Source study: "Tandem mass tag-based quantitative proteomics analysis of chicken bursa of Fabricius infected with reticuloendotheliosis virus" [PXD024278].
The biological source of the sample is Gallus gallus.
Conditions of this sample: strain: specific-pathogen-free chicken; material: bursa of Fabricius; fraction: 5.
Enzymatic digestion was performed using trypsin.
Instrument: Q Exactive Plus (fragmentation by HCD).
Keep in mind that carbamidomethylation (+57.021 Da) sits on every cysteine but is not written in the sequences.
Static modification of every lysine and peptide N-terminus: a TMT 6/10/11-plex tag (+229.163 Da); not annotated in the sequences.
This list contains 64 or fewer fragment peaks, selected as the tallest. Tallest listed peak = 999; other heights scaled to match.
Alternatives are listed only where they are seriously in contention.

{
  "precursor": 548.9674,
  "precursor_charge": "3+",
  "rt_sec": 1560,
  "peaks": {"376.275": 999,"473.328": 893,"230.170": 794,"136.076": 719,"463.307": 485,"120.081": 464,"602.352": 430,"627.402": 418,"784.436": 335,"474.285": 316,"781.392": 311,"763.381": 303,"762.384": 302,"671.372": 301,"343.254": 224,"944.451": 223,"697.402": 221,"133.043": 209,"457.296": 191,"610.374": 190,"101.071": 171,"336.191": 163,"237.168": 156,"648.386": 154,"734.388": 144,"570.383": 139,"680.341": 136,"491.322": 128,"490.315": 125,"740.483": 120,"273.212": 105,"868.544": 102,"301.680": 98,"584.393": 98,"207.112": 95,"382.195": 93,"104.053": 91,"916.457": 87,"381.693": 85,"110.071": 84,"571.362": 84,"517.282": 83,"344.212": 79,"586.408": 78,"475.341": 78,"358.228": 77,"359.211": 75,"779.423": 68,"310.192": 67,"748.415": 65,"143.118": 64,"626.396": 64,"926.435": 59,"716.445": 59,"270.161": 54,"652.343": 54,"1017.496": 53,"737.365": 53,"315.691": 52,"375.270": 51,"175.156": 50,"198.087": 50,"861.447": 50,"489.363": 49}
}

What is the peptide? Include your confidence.
LMQCVSSFSK
Reliability: 99%
Other possibilities: none

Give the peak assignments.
{"101.071": "imm. Q", "104.053": "imm. M", "120.081": "imm. F", "133.043": "imm. C(cam)", "230.170": "whole tag", "343.254": "b1", "376.275": "y1", "463.307": "y2", "602.352": "b3", "610.374": "y3", "697.402": "y4", "734.388": "a4", "762.384": "b4", "784.436": "y5", "861.447": "b5", "1017.496": "b7-H2O"}
Probable second peptide in the scan: NIIGLQMGTNK/3 at m/z 549.66, with b2 457.296, y2 490.315, b3 570.383, b4 627.402, y4 648.386, b5 740.483, y5 779.423, b6 868.544